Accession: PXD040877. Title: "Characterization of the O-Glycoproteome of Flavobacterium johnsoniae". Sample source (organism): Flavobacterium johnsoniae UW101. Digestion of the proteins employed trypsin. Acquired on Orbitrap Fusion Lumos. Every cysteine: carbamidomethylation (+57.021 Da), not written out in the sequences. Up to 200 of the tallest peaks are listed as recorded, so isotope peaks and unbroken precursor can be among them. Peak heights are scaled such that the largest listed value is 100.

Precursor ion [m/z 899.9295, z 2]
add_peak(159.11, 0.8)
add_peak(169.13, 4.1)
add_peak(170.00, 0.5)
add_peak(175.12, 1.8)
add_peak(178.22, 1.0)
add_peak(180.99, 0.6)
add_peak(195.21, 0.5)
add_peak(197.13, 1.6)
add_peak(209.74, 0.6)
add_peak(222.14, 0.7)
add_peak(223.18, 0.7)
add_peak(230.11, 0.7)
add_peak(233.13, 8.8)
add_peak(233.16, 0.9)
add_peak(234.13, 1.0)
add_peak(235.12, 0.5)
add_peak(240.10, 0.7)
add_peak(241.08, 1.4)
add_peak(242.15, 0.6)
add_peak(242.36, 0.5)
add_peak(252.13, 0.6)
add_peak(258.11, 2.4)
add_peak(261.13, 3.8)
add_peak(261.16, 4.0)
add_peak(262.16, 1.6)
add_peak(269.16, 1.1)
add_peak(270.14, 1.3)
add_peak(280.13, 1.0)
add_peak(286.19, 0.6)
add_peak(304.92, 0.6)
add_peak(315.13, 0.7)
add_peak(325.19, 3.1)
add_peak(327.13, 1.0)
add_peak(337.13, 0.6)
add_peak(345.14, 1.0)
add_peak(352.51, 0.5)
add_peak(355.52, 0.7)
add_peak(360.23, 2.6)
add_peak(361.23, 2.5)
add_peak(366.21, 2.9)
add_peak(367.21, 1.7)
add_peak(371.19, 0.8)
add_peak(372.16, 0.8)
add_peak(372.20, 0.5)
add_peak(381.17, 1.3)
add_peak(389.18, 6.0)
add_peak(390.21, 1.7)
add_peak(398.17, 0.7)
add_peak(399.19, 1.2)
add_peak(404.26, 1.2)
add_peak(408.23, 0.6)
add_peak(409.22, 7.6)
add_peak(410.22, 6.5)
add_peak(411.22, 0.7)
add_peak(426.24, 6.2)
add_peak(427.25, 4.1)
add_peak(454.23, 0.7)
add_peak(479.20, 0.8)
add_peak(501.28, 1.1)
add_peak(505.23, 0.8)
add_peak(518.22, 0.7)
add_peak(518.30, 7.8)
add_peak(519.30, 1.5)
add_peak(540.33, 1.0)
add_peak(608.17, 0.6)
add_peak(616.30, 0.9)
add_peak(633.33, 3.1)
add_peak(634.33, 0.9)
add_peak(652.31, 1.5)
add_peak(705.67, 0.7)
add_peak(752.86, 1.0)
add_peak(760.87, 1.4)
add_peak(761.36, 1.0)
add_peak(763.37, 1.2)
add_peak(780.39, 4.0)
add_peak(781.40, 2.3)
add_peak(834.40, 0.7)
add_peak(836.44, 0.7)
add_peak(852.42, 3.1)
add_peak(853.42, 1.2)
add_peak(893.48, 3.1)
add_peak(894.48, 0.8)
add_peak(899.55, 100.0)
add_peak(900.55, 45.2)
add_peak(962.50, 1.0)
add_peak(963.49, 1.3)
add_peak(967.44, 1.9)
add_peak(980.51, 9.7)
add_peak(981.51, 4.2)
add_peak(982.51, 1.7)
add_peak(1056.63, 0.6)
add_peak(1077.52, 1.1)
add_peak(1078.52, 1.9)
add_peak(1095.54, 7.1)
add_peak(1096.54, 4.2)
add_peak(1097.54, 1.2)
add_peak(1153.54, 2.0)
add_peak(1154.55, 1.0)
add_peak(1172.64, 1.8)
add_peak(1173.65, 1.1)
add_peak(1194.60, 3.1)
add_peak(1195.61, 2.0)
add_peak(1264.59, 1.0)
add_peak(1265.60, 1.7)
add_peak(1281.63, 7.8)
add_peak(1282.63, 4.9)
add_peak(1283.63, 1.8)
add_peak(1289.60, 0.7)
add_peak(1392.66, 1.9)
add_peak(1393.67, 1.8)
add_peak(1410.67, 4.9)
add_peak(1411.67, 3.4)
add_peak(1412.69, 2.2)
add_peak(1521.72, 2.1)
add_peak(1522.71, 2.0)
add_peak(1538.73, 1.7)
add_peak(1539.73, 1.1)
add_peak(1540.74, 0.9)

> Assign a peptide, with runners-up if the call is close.
M[+15.9949]LQESVDSLFDNTRK
Match probability: 99%

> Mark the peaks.
y3 = 404.26, y4 = 518.30, y5 = 633.33, y6 = 780.39, y7 = 893.48, y8 = 980.51, y9 = 1095.54, y10 = 1194.60, y11 = 1281.63, y12 = 1410.67, y13 = 1538.73, b2 = 261.13, b3 = 389.18, b4 = 518.22, y2-NH3 = 286.19, y4-NH3 = 501.28, y5-NH3 = 616.30, y6-NH3 = 763.37, y8-H2O = 962.50, y8-NH3 = 963.49, y9-H2O = 1077.52, y9-NH3 = 1078.52, y12-H2O = 1392.66, y13-NH3 = 1521.72, y13-H2O²⁺ = 760.87, b2-CH4SO = 197.13, b3-CH4SO = 325.19, b3-NH3 = 372.16, b4-CH4SO = 454.23, a2 = 233.13, int(QE-CO) = 230.11, int(LF-CO) = 233.16, int(QE-H2O) = 240.10, int(LQ) = 242.15, int(QE) = 258.11, int(LF) = 261.16, int(QES-H2O) = 327.13, int(QES) = 345.14, int(LQE) = 371.19, int(NTR) = 372.20, a2 isotope = 234.13, int(LF) isotope = 262.16, y4 isotope = 519.30, y5 isotope = 634.33, y6 isotope = 781.40, y7 isotope = 894.48, y8 isotope = 981.51, y8 2nd isotope = 982.51, y9 isotope = 1096.54, y9 2nd isotope = 1097.54, y10 isotope = 1195.61, y11 isotope = 1282.63, y11 2nd isotope = 1283.63, y12-H2O isotope = 1393.67, y12 isotope = 1411.67, y13-NH3 isotope = 1522.71, y13 isotope = 1539.73, y13 2nd isotope = 1540.74

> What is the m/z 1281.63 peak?
The identity of the m/z 1281.63 peak is y11: the last 11 residues (SVDSLFDNTRK), charge 1+.

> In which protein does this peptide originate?
DNA-directed RNA polymerase subunit beta' (rpoC, A5FIJ4), residues 319 to 333.

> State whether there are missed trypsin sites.
1: after R14.